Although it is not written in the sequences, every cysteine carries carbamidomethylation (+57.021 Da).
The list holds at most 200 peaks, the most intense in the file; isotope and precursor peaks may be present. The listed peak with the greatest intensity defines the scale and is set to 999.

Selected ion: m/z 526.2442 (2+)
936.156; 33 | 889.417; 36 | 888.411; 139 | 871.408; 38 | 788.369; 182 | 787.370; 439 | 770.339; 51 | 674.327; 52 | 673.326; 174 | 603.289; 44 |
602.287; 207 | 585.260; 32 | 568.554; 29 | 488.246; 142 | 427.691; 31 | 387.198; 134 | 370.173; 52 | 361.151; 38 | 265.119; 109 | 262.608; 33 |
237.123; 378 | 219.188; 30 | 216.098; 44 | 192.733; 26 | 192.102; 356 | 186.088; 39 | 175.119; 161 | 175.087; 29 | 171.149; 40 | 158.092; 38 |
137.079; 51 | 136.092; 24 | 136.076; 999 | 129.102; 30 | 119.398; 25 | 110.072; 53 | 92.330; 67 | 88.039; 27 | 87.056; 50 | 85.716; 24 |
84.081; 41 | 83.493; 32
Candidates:
#1 YTNANTPDR - confident
Modified residues: none | Theoretical neutral mass: 1050.4730 Da | Matched intensity: 79% | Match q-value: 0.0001 | Source protein: Chymotrypsinogen A (P00766) | Residues: 146-154 | Order taken from the database: P7-D8
What each peak is: 87.056 (imm N), 88.039 (imm D), 136.076 (imm Y), 137.079 (imm Y M+1), 158.092 (y1-NH3), 175.119 (y1), 186.088 (int NA), 216.098 (int TN), 237.123 (a2), 265.119 (b2), 361.151 (b3-H2O), 370.173 (y3-NH3), 387.198 (y3), 488.246 (y4), 585.260 (y5-NH3), 602.287 (y5), 603.289 (y5 M+1), 673.326 (y6), 674.327 (y6 M+1), 770.339 (y7-NH3), 787.370 (y7), 788.369 (y7 M+1), 888.411 (y8), 889.417 (y8 M+1)

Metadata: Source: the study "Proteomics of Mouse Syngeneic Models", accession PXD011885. Sample origin: Mus musculus. Protease: trypsin. Acquisition details: instrument Q Exactive, fragmentation HCD.